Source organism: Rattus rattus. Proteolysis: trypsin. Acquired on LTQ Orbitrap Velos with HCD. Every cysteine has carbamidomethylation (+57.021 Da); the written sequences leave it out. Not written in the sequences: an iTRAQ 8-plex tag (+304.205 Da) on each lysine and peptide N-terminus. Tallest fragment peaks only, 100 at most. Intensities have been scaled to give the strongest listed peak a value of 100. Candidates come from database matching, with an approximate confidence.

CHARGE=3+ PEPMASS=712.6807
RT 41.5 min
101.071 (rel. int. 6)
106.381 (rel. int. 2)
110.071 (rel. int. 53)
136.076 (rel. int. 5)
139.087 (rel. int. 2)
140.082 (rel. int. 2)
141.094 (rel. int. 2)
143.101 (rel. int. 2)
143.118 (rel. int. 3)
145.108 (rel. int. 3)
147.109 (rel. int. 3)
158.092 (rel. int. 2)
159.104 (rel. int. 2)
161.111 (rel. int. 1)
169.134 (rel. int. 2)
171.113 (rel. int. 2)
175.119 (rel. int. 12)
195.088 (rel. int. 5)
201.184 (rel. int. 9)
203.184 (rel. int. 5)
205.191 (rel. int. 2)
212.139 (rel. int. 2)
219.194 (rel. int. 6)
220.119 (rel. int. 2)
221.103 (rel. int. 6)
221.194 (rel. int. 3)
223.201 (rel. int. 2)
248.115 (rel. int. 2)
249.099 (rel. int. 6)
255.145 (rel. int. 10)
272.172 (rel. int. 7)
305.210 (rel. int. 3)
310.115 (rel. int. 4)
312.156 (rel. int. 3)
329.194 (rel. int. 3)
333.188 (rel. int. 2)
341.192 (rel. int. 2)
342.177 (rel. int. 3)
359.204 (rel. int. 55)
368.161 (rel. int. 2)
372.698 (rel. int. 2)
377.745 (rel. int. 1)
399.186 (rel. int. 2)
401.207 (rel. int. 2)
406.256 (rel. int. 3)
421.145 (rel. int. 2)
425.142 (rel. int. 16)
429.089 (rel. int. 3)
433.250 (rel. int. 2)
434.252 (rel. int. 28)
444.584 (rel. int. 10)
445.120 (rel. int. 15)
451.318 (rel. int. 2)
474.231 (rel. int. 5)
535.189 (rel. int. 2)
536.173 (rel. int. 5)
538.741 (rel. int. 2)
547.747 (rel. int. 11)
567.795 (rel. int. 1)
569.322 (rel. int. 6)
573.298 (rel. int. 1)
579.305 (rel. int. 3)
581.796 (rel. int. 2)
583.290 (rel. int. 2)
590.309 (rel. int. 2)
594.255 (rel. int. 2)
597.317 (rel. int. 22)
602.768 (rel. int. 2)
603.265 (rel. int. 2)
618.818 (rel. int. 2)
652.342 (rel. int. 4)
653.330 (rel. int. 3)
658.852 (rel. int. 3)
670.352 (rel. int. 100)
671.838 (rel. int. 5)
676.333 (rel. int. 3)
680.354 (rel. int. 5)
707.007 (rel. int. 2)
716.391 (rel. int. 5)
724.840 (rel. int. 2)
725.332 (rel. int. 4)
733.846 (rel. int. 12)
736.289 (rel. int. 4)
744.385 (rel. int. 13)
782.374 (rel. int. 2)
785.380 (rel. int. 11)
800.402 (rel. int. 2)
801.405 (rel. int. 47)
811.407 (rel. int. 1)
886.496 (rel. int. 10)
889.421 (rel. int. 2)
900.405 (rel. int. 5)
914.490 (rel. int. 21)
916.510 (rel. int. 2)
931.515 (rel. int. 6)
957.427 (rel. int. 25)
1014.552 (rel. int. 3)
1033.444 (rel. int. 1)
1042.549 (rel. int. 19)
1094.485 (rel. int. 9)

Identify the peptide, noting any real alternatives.
EYFGLQHGDDPVDSPR - 0.99

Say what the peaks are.
immonium Q: 101.071
immonium H: 110.071
immonium Y: 136.076
internal-GL-CO: 143.118
y1-NH3: 158.092
internal-GL: 171.113
y1: 175.119
internal-HG: 195.088
y2-NH3: 255.145
y2: 272.172
whole tag: 305.210
internal-HGD: 310.115
internal-DPV: 312.156
y3-H2O: 341.192
y3-NH3: 342.177
y3: 359.204
internal-YFG: 368.161
internal-PVDS: 399.186
a1: 406.256
internal-HGDD: 425.142
b1: 434.252
y4: 474.231
y10-H2O²⁺: 538.741
y10²⁺: 547.747
a2: 569.322
y5: 573.298
b2-H2O: 579.305
b7-NH3²⁺: 581.796
b7²⁺: 590.309
b2: 597.317
y11-H2O²⁺: 602.768
y11-NH3²⁺: 603.265
b8²⁺: 618.818
y6-H2O: 652.342
y6-NH3: 653.330
y6: 670.352
b9²⁺: 676.333
p-NH3³⁺: 707.007
a3: 716.391
b10-H2O²⁺: 724.840
b10-NH3²⁺: 725.332
b10²⁺: 733.846
b3: 744.385
b11²⁺: 782.374
y7: 785.380
b4: 801.405
a5: 886.496
b13²⁺: 889.421
y8: 900.405
b5: 914.490
y9: 957.427
a6: 1014.552
b6: 1042.549
y10: 1094.485

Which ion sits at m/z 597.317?
The ion at m/z 597.317 is b2, corresponding to the first 2 residues (EY), charge 1+.

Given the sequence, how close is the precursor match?
A theoretical m/z of 712.6815 puts the error at -1.1 ppm.